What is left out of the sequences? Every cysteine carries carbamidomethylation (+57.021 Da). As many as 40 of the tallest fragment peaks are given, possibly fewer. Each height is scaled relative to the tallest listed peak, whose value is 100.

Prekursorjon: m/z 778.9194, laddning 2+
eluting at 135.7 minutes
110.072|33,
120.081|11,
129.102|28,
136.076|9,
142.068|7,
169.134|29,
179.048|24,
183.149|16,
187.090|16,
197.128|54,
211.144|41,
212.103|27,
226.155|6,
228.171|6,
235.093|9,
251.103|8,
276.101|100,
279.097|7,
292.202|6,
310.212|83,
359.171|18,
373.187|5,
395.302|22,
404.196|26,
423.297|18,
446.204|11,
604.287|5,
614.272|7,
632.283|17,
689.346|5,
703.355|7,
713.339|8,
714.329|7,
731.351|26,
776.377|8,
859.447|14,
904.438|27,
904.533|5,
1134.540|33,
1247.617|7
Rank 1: IPVLPNFSWVKPC - 99%
Molecular formula: C75H113N17O17S; Mass error: +1.4 ppm; Share of listed intensity explained: 75%; Backbone bonds with an ion: 8 of 12; Specificity: one end was not made by the enzyme; Order taken from the database: I1-P2, P5-F7, W9-V10
Ions assigned: Imm-F = 120.081, internal PV-CO = 169.134, y1 = 179.048, a2 = 183.149, internal PV = 197.128, b2 = 211.144, internal PN = 212.103, internal KP = 226.155, internal VK = 228.171, y2 = 276.101, b3-H2O = 292.202, b3 = 310.212, internal PNF = 359.171, internal SWV = 373.187, a4 = 395.302, y3 = 404.196, b4 = 423.297, internal PNFS = 446.204, internal PNFSW = 632.283, y5 = 689.346, internal PNFSWV = 731.351, y6 = 776.377, y9 = 1134.540, y10 = 1247.617

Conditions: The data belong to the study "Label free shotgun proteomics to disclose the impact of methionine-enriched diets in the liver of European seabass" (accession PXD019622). The sample originates from Dicentrarchus labrax. Sample conditions: material: liver; time: 85 days of feeding. Digestion enzyme: trypsin. The spectra were recorded on Q Exactive.